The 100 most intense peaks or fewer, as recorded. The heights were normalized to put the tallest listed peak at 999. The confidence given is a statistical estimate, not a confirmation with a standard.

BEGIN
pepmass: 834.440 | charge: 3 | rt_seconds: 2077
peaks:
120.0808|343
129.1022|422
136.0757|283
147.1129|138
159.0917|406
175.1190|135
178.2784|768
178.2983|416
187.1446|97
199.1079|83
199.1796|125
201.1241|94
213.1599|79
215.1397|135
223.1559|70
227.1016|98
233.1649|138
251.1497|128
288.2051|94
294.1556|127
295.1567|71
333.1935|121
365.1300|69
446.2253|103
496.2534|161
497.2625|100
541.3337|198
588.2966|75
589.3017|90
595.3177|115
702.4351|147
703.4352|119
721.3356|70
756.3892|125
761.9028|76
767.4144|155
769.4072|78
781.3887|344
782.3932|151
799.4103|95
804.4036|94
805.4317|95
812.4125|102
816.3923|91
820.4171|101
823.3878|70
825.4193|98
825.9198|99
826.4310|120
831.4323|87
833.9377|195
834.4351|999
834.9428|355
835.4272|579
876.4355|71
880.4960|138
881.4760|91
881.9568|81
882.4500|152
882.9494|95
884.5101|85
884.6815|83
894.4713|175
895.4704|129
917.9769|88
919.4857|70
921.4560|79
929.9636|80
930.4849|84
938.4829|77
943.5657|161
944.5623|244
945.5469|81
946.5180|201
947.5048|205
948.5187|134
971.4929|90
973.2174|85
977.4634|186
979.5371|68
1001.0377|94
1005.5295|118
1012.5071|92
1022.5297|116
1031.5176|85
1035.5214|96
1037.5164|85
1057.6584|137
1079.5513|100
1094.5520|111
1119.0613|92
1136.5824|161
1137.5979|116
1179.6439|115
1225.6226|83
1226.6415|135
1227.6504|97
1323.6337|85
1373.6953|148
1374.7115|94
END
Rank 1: AVKLEPELVEAWNQLGEVYWK (99%)
Modifications: none | Chemical formula: C118H177N27O33 | Monoisotopic mass: 2500.3002 Da | Intensity explained: 26% | Source protein: Tetratricopeptide repeat protein 5 (Ttc5, Q99LG4) | Stretches of unproven order: A1-E5, P6-W12, G16-E17
Peaks accounted for: 147.1129 -> y1 | 333.1935 -> y2 | 496.2534 -> y3 | 595.3177 -> y4 | 781.3887 -> y6 | 894.4713 -> y7 | 1022.5297 -> y8 | 1136.5824 -> y9 | 541.3337 -> b5 | 129.1022 -> y1-H2O | 834.4351 -> p^3 | 136.0757 -> imm Y | 159.0917 -> imm W | 782.3932 -> y6 13C | 895.4704 -> y7 13C

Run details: Organism: Mus musculus. Recorded for this sample: material: chromatoid body from testis; genotype: control (Smg6 floxed, Ngn3-Cre negative); extract: DDX4 immunoprecipitation (chromatoid body isolation). Protein cleavage by trypsin. Fragmentation: HCD; instrument: LTQ Orbitrap Elite.